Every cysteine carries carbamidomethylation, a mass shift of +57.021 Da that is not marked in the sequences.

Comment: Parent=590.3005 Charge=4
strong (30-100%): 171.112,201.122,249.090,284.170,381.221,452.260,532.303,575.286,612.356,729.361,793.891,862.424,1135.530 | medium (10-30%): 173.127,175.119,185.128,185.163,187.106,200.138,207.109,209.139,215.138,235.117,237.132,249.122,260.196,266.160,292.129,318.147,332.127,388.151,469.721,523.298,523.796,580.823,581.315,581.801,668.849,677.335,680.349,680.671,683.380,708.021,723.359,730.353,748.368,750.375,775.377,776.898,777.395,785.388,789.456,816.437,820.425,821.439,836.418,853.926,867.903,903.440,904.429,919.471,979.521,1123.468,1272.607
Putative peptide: GIM[+15.9949]TTIHSYTGDQRVLDAPHK with an M+2 precursor - very high, 99%
PTMs: oxidation on M3; Formula: C101H162N30O33S; Calculated mass: 2355.1641 Da; Share of listed intensity explained: 37%; Stretches of unproven order: G1-I2, T4-I6, T10-D12, Q13-D17, H20-K21
Fragment ions: 171.112: b2, 266.160: y2-H2O, 284.170: y2, 318.147: b3, 381.221: y3, 452.260: y4, 523.298: y9-H2O++, 523.796: y9-NH3++, 532.303: y9++, 575.286: y15+++, 668.849: y12++, 680.349: y18+++, 729.361: y19+++, 750.375: y13++, 785.388: y14-NH3++, 793.891: y14++, 862.424: y15++

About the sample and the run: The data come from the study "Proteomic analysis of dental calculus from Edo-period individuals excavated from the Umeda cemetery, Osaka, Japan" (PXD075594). Experimental condition: organism: Homo sapiens; material: dental calculus (archaeological). Digestion of the proteins employed trypsin. Instrument used: Q Exactive Plus. Fragmentation used: HCD.